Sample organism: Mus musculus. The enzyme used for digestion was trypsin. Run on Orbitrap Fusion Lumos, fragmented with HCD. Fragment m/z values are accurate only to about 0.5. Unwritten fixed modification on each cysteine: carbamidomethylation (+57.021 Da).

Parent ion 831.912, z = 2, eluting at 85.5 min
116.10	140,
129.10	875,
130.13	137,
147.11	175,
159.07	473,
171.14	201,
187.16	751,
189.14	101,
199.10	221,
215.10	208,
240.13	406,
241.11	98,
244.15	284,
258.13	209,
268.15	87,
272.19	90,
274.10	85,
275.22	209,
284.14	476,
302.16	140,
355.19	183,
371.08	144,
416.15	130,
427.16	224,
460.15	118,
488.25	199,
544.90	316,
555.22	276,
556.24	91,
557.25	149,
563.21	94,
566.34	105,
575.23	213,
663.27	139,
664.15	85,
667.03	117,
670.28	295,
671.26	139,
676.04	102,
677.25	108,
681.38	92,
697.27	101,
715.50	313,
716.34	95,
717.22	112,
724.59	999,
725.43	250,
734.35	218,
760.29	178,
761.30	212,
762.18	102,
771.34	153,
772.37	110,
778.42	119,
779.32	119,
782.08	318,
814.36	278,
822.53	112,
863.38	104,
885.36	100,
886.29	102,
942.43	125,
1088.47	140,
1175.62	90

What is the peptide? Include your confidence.
TSLWSPGAEAGTMVKQ
Estimated confidence: 99%

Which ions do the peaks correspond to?
- y1-H2O, 129.10
- y1, 147.11
- Imm-W, 159.07
- b2-H2O, 171.14
- b2, 189.14
- y2-NH3, 258.13
- a3, 274.10
- y2, 275.22
- b3-H2O, 284.14
- b3, 302.16
- a4, 460.15
- b4, 488.25
- y11^2+, 544.90
- b5-H2O, 557.25
- b5, 575.23
- y6, 663.27
- y13^2+, 681.38
- y7, 734.35
- y8, 863.38
- y11, 1088.47
- y12, 1175.62

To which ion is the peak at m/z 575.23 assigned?
m/z 575.23 is b5: the first 5 residues (TSLWS), charge 1+.